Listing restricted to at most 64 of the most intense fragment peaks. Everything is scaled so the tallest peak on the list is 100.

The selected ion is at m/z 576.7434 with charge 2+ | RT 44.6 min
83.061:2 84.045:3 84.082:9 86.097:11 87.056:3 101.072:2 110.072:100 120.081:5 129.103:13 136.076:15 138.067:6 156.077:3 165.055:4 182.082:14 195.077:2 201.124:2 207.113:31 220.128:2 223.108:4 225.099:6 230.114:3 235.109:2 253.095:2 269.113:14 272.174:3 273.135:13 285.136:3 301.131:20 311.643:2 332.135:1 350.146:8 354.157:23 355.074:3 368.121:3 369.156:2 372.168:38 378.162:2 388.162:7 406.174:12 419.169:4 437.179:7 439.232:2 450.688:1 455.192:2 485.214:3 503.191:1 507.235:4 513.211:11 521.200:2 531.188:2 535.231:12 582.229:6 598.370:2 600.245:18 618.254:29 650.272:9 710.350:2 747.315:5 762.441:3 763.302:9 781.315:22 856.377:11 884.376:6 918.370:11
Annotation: 182.082 y1 | 269.113 y2 | 406.174 y3 | 521.200 y4 | 618.254 y5 | 781.315 y6 | 918.370 y7 | 235.109 b2 | 372.168 b3 | 535.231 b4 | 747.315 b6 | 884.376 b7 | 388.162 y3-H2O | 503.191 y4-H2O | 600.245 y5-H2O | 763.302 y6-H2O | 450.688 y7-H2O 2+ | 354.157 b3-H2O | 207.113 a2 | 507.235 a4 | 856.377 a7 | 225.099 int(HS) | 253.095 int(DH) | 273.135 int(HY-CO) | 285.136 int(FH) | 301.131 int(HY) | 350.146 int(PDH) | 437.179 int(PDHS) | 513.211 int(HYPD) | 110.072 imm(H) | 120.081 imm(F) | 136.076 imm(Y)
Assignment: SFHYPDHSY - near certain
Formula: C54H65N13O16
Precursor mass error: +4.4 ppm
Species: Homo sapiens

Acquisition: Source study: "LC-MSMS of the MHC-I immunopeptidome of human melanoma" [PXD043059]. This sample is of Homo sapiens origin. The sample: extract: MHC class I immunoprecipitated peptides. Peptides analyzed as is, no protease digest. Instrument = orbitrap.